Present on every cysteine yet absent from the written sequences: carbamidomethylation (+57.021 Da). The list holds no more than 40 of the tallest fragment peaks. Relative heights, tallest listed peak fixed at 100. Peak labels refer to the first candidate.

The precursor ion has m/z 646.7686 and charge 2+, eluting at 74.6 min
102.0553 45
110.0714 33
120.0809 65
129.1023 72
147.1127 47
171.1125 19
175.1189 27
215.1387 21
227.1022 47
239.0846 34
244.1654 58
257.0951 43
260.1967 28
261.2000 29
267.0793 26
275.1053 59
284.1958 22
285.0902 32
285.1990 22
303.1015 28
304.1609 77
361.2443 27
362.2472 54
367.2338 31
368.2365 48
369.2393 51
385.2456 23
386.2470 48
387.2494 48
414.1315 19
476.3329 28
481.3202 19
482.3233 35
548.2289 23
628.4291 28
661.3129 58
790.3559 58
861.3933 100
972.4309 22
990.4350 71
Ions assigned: y1+ at 175.1189, y2+ at 304.1609, y4+ at 548.2289, y5+ at 661.3129, y6+ at 790.3559, y7+ at 861.3933, y8+ at 990.4350, b2+ at 303.1015, y8-H2O+ at 972.4309, b2-H2O+ at 285.0902, b3-H2O+ at 414.1315, a2+ at 275.1053, immonium E at 102.0553
Rank 1: (+42.01)-EMEAELEDER
Reliability: toss-up, 50%
Precursor neutral mass: 1291.523 Da

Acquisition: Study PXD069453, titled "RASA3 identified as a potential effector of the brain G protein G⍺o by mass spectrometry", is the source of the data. The sample is from Mus musculus. Sample details: material: whole brain lysate immunoprecipitate; treatment: control IgG IP; extract: gel plug in-gel tryptic digest. The protease used was trypsin. For these measurements the instrument was Q Exactive Plus and fragmentation was done by HCD.